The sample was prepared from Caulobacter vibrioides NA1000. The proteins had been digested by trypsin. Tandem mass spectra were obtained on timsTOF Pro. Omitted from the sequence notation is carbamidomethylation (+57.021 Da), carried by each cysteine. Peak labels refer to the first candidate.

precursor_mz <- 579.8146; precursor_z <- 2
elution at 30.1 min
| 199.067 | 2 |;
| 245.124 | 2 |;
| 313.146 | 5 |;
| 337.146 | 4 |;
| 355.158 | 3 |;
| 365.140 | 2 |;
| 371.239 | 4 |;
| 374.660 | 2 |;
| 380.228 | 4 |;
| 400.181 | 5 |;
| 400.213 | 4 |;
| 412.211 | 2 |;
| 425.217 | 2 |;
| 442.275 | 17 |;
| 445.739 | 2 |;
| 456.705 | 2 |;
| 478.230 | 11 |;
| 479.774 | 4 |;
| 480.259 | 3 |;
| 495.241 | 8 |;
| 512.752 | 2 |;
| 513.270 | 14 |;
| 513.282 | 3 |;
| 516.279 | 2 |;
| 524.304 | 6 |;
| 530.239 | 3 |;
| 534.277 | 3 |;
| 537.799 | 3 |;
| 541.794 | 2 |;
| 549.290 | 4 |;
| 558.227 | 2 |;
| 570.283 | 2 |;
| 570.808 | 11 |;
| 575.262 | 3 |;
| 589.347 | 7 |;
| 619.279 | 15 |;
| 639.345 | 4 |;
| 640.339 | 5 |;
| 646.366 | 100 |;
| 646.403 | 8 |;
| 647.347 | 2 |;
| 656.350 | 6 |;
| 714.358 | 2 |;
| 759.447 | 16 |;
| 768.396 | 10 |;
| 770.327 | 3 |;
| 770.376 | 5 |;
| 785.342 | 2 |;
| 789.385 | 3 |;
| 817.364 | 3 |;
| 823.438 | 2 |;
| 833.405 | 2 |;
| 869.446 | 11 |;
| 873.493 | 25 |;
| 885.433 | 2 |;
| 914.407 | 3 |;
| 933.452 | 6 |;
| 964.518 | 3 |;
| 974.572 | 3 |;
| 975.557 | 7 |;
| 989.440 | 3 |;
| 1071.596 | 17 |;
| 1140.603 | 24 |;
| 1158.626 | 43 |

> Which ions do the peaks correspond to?
  371.239 y3
  442.275 y4
  589.347 y5
  646.366 y6
  759.447 y7
  380.228 y7++
  873.493 y8
  1071.596 y10
  400.181 b4
  513.270 b5
  570.283 b6
  885.433 b9
  770.376 b8-H2O
  570.808 precursor-H2O++
  1158.626 precursor

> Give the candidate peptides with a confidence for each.
1. SPTNIGFAPVR	confident

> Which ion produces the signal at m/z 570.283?
That peak, m/z 570.283, is b6: the first 6 residues (SPTNIG), charge 1+.